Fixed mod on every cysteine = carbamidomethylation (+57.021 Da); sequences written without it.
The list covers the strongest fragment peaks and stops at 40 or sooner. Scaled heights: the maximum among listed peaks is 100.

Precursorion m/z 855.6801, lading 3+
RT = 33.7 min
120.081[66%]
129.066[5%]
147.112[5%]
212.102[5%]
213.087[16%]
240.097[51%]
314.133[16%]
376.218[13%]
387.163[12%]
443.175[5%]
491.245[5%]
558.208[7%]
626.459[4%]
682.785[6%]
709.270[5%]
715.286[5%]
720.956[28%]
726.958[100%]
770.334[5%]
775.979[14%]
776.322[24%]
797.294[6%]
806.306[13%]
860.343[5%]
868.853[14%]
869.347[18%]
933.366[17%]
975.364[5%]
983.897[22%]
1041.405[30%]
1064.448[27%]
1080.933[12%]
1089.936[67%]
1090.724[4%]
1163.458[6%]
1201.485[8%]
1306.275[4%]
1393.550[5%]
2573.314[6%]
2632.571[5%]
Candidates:
#1 (pyro)-QQFPDTENEEYHSDEQNDTQK (confidence 0.99)
Formula: C106H149N29O46
Calculated monoisotopic mass: 2564.0211 Da
Precursor mass error: -1.0 ppm
Explained intensity: 79%
Bond coverage: 11 of 20
Precursor neutral mass: 2564.018 Da
Interpreted peaks:
120.081[66%] imm(F)
129.066[5%] unassigned
147.112[5%] y1
212.102[5%] a2
213.087[16%] internal PD
240.097[51%] b2
314.133[16%] internal PDT
376.218[13%] y3
387.163[12%] b3
443.175[5%] internal PDTE
491.245[5%] y4
558.208[7%] unassigned
626.459[4%] unassigned
682.785[6%] y11^2
709.270[5%] unassigned
715.286[5%] unassigned
720.956[28%] unassigned
726.958[100%] y18^3
770.334[5%] unassigned
775.979[14%] y19^3
776.322[24%] unassigned
797.294[6%] unassigned
806.306[13%] unassigned
860.343[5%] y14-NH3^2
868.853[14%] y14^2
869.347[18%] y14^2 M+1
933.366[17%] y15^2
975.364[5%] unassigned
983.897[22%] y16^2
1041.405[30%] y17^2
1064.448[27%] y9
1080.933[12%] y18-H2O^2
1089.936[67%] y18^2
1090.724[4%] unassigned
1163.458[6%] unassigned
1201.485[8%] unassigned
1306.275[4%] unassigned
1393.550[5%] unassigned
2573.314[6%] unassigned
2632.571[5%] unassigned

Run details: Source organism: Homo sapiens. How were the ions fragmented? By HCD.